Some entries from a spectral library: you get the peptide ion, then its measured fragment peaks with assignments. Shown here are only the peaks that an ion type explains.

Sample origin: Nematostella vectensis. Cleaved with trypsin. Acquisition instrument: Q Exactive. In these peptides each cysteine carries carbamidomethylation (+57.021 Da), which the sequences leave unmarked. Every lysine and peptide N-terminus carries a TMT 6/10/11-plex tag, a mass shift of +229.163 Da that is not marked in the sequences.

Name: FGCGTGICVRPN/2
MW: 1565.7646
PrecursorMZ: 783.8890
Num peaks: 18
112.087 10 imm. R-NH3
133.043 15 imm. C(cam)
230.113 36 y2
230.169 100 tag ion
349.242 18 a1
369.187 9 y3-NH3
377.237 23 b1
434.259 13 b2
594.290 7 b3
809.378 27 b6
894.466 10 a7
922.461 23 b7
973.484 9 y9
1082.492 19 b8
1173.509 14 y11-NH3
1190.535 19 y11
1320.626 16 b10-NH3
1337.658 39 b10
Match probability: 0.99